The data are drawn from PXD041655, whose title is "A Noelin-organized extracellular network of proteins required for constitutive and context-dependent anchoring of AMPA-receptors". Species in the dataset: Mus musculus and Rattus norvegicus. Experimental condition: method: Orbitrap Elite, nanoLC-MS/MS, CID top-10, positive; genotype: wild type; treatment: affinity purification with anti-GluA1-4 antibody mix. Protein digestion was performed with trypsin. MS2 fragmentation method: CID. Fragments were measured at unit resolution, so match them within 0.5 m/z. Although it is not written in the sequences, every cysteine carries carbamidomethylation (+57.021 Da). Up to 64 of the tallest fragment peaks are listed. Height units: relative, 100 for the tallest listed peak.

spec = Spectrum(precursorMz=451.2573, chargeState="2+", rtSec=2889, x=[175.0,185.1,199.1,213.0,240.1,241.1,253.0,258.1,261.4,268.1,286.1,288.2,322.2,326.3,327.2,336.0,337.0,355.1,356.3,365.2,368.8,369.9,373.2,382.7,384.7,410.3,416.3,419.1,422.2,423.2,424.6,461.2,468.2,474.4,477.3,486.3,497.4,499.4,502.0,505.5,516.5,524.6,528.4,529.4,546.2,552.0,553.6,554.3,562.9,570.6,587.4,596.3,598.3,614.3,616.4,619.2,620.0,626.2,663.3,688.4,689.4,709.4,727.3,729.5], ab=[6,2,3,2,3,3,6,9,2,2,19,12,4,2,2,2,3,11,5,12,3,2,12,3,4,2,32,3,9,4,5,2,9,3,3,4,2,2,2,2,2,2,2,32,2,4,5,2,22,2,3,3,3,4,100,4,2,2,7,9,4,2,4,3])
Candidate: DGLSLQLR
Conf.: 99%
Could also be: none found
Mods: none; Molecular formula: C38H68N12O13; Calculated mass: 900.5029 Da; Precursor mass error: -3.1 ppm; Matched intensity: 63%; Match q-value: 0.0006; Precursor neutral mass: 900.500 Da
Fragment annotation: 175.0: y1 +R, 288.2: y2 +L, 416.3: y3 +Q, 529.4: y4 +L, 616.4: y5 +S, 729.5: y6 +L, 365.2: y6++, 286.1: b3 +DGL, 373.2: b4 +S, 486.3: b5 +L, 614.3: b6 +Q, 727.3: b7 +L, 598.3: y5-H2O, 268.1: b3-H2O, 355.1: b4-H2O, 468.2: b5-H2O, 596.3: b6-H2O, 709.4: b7-H2O, 258.1: a3